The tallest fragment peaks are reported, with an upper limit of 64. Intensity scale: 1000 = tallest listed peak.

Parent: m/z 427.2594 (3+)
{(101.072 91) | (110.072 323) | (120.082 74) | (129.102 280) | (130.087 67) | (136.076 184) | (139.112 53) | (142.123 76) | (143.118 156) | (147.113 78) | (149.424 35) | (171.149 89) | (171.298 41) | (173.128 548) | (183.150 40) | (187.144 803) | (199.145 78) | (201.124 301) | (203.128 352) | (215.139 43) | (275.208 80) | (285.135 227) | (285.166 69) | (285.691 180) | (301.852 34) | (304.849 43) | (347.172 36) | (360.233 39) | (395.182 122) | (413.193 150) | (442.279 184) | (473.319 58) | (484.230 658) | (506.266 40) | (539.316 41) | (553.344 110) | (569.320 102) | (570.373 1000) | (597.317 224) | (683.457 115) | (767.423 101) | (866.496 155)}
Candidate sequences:
1) HFQAILPLRGK	99%
Mods: none
Formula: C60H98N18O13
Monoisotopic mass: 1278.7561 Da
Intensity explained: 53%
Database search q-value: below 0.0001
Measured neutral mass: 1278.756 Da
Order taken from the database: H1-F2, R9-G10
Ions assigned:
- imm Q, 101.072
- imm H, 110.072
- imm F, 120.082
- y1-H2O, 129.102
- y1-NH3, 130.087
- y1, 147.113
- b2, 285.135
- y5^2+, 285.691
- internal FQA, 347.172
- y3, 360.233
- b3-H2O, 395.182
- b3, 413.193
- y4, 473.319
- b4, 484.230
- y5-NH3, 553.344
- a5, 569.320
- y5, 570.373
- b5, 597.317
- y6, 683.457

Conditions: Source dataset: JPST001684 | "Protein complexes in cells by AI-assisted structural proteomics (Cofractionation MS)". Sample species: Bacillus subtilis subsp. subtilis str. 168. Conditions of this sample: strain: 168. For digestion, trypsin was used. The mass spectrometer used for acquisition was Q Exactive.